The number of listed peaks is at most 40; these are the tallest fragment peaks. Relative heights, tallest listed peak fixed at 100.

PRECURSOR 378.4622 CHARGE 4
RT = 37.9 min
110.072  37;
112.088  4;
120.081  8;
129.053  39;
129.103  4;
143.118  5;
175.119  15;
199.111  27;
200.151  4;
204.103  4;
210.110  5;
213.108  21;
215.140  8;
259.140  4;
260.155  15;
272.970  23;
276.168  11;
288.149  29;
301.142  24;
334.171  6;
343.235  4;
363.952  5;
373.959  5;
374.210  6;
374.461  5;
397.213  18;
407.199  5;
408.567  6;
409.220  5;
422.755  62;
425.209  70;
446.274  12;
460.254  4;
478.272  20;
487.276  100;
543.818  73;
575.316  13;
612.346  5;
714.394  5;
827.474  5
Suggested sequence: RMHLELREGLTR
How sure: 99%
Other candidates: none close
Molecular formula: C63H111N23O18S
Intensity explained: 79%
Bond coverage: 8 of 11
Order not fixed by the main ion series: R1-M2, L6-R7, G9-L10
Explained peaks:
Imm-H: 110.072
Imm-R-NH3: 112.088
y1: 175.119
b3-H2O^2: 204.103
b3^2: 213.108
int LT: 215.140
y2-NH3: 259.140
a2: 260.155
y2: 276.168
b2: 288.149
b5^2: 334.171
parent-H2O^4: 373.959
parent-NH3^4: 374.210
parent-NH3^4 13C: 374.461
a3: 397.213
b3-H2O: 407.199
y10^3: 408.567
y7^2: 422.755
b3: 425.209
y4: 446.274
b7-NH3^2: 460.254
y8-H2O^2: 478.272
y8^2: 487.276
y9^2: 543.818
y5: 575.316
y10^2: 612.346
y6-NH3: 714.394
y7-NH3: 827.474

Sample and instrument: Taxonomy: Homo sapiens. Digestion of the proteins employed trypsin. Fragmentation technique: HCD.